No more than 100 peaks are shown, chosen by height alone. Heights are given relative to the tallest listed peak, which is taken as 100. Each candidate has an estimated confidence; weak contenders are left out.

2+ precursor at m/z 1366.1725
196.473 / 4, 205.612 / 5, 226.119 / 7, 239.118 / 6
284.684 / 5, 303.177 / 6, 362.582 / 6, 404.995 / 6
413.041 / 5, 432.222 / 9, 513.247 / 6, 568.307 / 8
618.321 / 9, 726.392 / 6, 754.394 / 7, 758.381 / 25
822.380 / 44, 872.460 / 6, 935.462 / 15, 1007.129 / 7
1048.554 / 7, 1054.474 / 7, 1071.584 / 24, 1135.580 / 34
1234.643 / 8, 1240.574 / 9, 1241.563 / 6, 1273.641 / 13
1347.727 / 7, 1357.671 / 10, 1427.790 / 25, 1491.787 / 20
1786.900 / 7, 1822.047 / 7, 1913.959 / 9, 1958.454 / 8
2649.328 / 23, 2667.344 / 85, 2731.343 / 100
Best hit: WPGATQIQNEDGSLVSLIGM(+15.99)SVEQR 0.99
Modifications: oxidation on M20
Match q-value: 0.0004
Taxon: Saccharomyces cerevisiae
Measured neutral mass: 2730.330 Da
Residues the ladder does not order: W1-T5, Q6-I7, Q8-D11, G12-S13, G19-M20, S21-V22, Q24-R25
Fragment assignments:
m/z 303.18: y2 +QR
m/z 432.22: y3 +E
m/z 618.32: y5 +SV
m/z 822.38: y7 +GM(+15.99)
m/z 935.46: y8 +I
m/z 1048.55: y9 +L
m/z 1135.58: y10 +S
m/z 1234.64: y11 +V
m/z 1347.73: y12 +L
m/z 1491.79: y14 +GS
m/z 513.25: b5
m/z 754.39: b7 +QI
m/z 1240.57: b11
m/z 758.38: y7-CH4SO
m/z 1071.58: y10-CH4SO
m/z 1427.79: y14-CH4SO
m/z 1913.96: y18-CH4SO
m/z 726.39: a7
m/z 1357.67: parent-NH3^2
m/z 2731.34: parent
m/z 226.12: internal-PGA
m/z 568.31: internal-PGATQI

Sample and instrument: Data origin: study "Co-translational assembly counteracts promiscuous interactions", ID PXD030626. The sample is from Saccharomyces cerevisiae. Experimental condition: material: affinity pull-down eluate. Proteolysis was carried out with trypsin. Acquisition instrument: Orbitrap Fusion Lumos. Where isotope peaks gave a fragment's charge, it was converted to its singly charged m/z.